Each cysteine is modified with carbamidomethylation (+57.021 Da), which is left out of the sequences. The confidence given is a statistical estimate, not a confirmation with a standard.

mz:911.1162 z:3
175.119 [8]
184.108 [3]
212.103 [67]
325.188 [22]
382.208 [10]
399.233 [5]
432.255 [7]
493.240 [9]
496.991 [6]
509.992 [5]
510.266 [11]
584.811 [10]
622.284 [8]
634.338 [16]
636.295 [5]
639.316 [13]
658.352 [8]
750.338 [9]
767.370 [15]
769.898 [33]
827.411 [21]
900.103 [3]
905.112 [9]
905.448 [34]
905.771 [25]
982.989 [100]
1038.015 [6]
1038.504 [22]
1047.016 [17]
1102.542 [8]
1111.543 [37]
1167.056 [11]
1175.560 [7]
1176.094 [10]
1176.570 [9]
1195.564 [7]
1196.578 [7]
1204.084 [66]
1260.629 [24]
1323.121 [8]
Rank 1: PNIGQEQPVDDAAEVPQREPEKER - near certain
PTMs: none; Elemental formula: C114H183N35O43; Precursor mass error: +2.1 ppm; Intensity explained: 88%; Bonds covered: 13 of 23; Organism: Homo sapiens; Measured neutral mass: 2730.327 Da; Order taken from the database: P1-N2, P8-D10, A12-E14, P16-E19, P20-E21, K22-E23
Peak assignments:
- 175.119: y1
- 184.108: a2
- 212.103: b2
- 325.188: b3
- 382.208: b4
- 432.255: y3
- 493.240: b5-NH3
- 510.266: b5
- 584.811: y9++
- 622.284: b6-NH3
- 634.338: y10++
- 639.316: b6
- 658.352: y5
- 750.338: b7-NH3
- 767.370: b7
- 769.898: y13++
- 827.411: y14++
- 905.112: parent-H2O+++
- 905.448: parent-NH3+++
- 982.989: y17++
- 1038.015: y18-H2O++
- 1038.504: y18-NH3++
- 1047.016: y18++
- 1102.542: y19-H2O++
- 1111.543: y19++
- 1167.056: y20-NH3++
- 1175.560: y20++
- 1195.564: y21-NH3++
- 1204.084: y21++
- 1260.629: y22++

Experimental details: In terms of species, the sample is from Homo sapiens. Digest: trypsin. The peptide ions were fragmented by HCD.